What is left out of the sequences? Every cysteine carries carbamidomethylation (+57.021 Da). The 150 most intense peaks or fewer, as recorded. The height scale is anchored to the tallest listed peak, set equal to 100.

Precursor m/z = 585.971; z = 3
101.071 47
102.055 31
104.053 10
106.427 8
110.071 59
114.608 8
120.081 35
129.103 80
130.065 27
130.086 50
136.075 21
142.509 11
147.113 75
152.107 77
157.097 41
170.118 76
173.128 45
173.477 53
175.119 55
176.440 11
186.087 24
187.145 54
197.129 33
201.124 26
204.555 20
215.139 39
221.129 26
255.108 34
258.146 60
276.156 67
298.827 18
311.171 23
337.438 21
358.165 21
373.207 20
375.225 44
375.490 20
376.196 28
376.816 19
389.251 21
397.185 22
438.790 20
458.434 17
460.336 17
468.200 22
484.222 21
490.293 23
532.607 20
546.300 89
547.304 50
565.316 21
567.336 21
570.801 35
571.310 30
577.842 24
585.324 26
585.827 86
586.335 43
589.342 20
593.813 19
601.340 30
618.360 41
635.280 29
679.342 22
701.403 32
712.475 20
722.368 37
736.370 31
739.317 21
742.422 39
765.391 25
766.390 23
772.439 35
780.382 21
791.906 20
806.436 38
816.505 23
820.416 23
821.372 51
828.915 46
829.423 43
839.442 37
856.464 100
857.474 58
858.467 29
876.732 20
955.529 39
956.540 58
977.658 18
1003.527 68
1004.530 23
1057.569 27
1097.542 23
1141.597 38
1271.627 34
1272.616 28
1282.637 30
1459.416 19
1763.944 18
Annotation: 101.071 [imm(Q)]; 102.055 [imm(E)]; 104.053 [imm(M)]; 110.071 [imm(H)]; 129.103 [a2]; 130.086 [y1-NH3]; 147.113 [y1]; 157.097 [b2]; 258.146 [y2-H2O]; 276.156 [y2]; 375.225 [y3]; 397.185 [b8-NH3^2+]; 570.801 [y9^2+]; 736.370 [y12^2+]; 828.915 [y14^2+]; 829.423 [y14^2+ isotope]; 1003.527 [y8]; 1004.530 [y8 isotope]; 1271.627 [y10]
Peptide call: VGQSIMHGK[hydroxyisobutyryl]DLEVEK, favoured, 80% / something unlisted, outside chance, 20%
Measured neutral mass: 1754.891 Da

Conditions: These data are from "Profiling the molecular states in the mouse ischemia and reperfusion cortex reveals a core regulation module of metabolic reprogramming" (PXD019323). Sample from Mus musculus. Proteolysis was carried out with trypsin. Acquisition details: instrument Q Exactive Plus, fragmentation HCD.